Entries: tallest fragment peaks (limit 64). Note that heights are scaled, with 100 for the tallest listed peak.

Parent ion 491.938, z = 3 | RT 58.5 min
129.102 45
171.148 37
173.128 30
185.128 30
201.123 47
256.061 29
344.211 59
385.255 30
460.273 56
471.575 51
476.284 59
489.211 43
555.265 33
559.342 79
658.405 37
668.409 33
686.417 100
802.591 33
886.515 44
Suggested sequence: GVM(ox)NAVEVVVAELK - 90%
Mods: oxidation on M3
Formula: C64H112N16O21S
From protein: Chaperonin homolog Hsp-60, mitochondrial (hsp-60, P50140)
Residues: 134-147
Taxon: Caenorhabditis elegans
Measured neutral mass: 1472.792 Da
Order not fixed by the main ion series: G1-A5, E7-V8, A11-K14
Fragment assignments: 559.342 = y5, 460.273 = y4, 129.102 = a2, 886.515 = y8, 489.211 = b5, 658.405 = y6

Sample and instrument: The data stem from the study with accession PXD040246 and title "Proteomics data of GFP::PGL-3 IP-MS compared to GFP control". Organism of origin: Caenorhabditis elegans. Digestion enzyme: trypsin. The measurements used Orbitrap Exploris 480 as the mass spectrometer and HCD for fragmentation.